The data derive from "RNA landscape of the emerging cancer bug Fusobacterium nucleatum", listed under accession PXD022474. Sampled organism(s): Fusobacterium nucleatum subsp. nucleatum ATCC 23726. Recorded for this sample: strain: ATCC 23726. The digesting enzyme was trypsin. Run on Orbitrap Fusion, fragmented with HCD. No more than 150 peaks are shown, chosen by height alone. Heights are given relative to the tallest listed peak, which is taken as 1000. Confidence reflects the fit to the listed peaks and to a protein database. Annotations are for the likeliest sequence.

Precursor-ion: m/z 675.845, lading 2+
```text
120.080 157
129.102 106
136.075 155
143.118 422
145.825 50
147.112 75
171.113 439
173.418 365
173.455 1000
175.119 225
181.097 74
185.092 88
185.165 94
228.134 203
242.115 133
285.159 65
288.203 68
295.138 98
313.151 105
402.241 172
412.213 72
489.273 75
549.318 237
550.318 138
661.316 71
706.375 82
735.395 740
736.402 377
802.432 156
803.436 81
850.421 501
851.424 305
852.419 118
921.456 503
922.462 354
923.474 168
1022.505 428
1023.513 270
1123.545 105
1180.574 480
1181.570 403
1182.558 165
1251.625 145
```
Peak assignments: 175.119 = y1 +R, 288.203 = y2 +I, 402.241 = y3 +N, 549.318 = y4 +F, 735.395 = y5 +W, 850.421 = y6 +D, 921.456 = y7 +A, 1022.505 = y8 +T, 1123.545 = y9 +T, 1180.574 = y10 +G, 1251.625 = y11 +A, 171.113 = b2 +VA, 228.134 = b3 +G, 412.213 = b5-H2O, 143.118 = a2, 120.080 = imm F, 550.318 = y4 isotope, 736.402 = y5 isotope, 851.424 = y6 isotope, 922.462 = y7 isotope, 1023.513 = y8 isotope, 1181.570 = y10 isotope
Assignment: VAGTTADWFNIR
Reliability: 0.99
Next best: none
Molecular formula: C61H91N17O18 | Calculated monoisotopic mass: 1349.6728 Da | Bond coverage: 11 of 11 | Source protein: Outer membrane autotransporter barrel domain protein (HMPREF0397_0489, D5RBA4) | Taxon: Fusobacterium nucleatum | Neutral mass: 1349.675 Da